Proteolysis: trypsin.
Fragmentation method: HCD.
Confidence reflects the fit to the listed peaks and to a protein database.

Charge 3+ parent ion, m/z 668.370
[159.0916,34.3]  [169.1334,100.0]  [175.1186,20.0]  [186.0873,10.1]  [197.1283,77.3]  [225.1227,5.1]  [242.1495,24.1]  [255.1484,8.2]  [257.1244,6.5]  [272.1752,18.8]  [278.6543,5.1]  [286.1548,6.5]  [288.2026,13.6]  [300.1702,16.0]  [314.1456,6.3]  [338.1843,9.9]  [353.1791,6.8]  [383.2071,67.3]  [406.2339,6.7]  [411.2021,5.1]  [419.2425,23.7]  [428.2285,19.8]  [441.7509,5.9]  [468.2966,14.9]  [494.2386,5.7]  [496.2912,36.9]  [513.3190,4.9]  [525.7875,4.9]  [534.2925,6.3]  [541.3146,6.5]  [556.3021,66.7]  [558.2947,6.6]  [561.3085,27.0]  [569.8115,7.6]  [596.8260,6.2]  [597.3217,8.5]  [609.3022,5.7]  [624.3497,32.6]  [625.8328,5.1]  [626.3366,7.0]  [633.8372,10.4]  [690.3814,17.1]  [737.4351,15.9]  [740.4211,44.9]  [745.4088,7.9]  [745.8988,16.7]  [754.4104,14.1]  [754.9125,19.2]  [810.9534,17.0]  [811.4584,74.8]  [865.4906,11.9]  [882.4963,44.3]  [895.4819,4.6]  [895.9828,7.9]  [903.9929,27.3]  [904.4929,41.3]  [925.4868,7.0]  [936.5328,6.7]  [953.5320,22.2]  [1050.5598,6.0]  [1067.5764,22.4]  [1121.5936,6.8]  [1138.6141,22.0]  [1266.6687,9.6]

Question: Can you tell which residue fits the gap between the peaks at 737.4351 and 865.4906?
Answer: The residue mass of glutamine (Q) is 128.0586, which matches the gap of 128.0555.

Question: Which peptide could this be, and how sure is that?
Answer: PVWLQLQANAAAALHMLR
Conf.: 99%

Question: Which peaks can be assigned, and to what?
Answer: a2 = 169.1334, b2 = 197.1283, y7 = 811.4584, b3 = 383.2071, y4 = 556.3021, y6 = 740.4211, y8 = 882.4963, y16^2 M+1 = 904.4929, b4 = 496.2912, imm(W) = 159.0916, b5 = 624.3497, y16^2 = 903.9929, int LQ = 242.1495, y3 = 419.2425, y10 = 1067.5764, y9 = 953.5320, y11 = 1138.6141, y1 = 175.1186, int WLQ = 428.2285, y14^2 M+1 = 754.9125, int WL-CO = 272.1752, y13^2 = 690.3814, y15^2 = 810.9534, y14-NH3^2 = 745.8988, int WL = 300.1702, b6 = 737.4351, a4 = 468.2966, y14^2 = 754.4104, y2 = 288.2026, b7 = 865.4906, y12^2 = 633.8372, int AN = 186.0873, y12 = 1266.6687, y16-NH3^2 M+1 = 895.9828, y11^2 = 569.8115, b8 = 936.5328, y7^2 = 406.2339, int ANA = 257.1244, int VW = 286.1548, int WLQL = 541.3146, y10^2 = 534.2925, int QAN = 314.1456, y8^2 = 441.7509, y4^2 = 278.6543, y16-NH3^2 = 895.4819

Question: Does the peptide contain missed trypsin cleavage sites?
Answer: Count: 0.

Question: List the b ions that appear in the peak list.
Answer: b2, b3, b4, b5, b6, b7 and b8.

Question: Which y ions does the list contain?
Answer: y1, y2, y3, y4, y6, y7, y8, y9, y10, y11, y12, y13, y14, y15 and y16.